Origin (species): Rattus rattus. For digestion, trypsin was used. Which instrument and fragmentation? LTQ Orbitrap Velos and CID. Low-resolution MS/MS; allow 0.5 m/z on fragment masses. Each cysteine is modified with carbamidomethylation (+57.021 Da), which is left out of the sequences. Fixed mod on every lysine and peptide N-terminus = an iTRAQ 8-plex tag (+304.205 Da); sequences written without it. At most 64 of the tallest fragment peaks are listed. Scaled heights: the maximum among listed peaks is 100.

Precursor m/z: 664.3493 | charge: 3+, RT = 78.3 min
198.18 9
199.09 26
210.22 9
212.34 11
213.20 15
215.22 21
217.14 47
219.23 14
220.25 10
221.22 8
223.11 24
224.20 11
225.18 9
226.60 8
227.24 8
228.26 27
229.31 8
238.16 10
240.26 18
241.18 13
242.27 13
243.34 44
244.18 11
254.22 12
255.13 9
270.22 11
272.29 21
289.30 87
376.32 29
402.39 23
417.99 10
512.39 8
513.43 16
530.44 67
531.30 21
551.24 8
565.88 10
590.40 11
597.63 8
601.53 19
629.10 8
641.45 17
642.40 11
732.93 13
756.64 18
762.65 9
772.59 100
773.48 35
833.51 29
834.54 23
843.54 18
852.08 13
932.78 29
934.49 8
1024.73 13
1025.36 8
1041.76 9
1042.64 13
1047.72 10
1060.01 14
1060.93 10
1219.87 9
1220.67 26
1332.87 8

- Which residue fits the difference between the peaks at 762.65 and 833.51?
  The residue matching the gap of 70.86 is alanine (A), residue mass 71.04.

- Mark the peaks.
    272.29 y2-NH3
  289.30 y2
  376.32 b1
  402.39 y3
  512.39 y4-H2O
  513.43 y4-NH3
  530.44 y4
  531.30 y4 isotope
  565.88 b9-H2O 2+
  590.40 b3
  601.53 b10-H2O 2+
  641.45 y5-H2O
  762.65 b5
  772.59 y6
  773.48 y6 isotope
  833.51 b6
  843.54 y7
  852.08 b14 2+
  1042.64 y9-NH3
  1047.72 b8
  1219.87 b10
  1332.87 b11

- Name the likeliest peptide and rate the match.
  {"ADVGDAVDTALEQLNR": 0.99}

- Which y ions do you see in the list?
  y2, y3, y4, y6 and y7.

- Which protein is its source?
  Hexosyltransferase (Chpf2, D4ADR5, Rattus norvegicus), residues 401 to 416.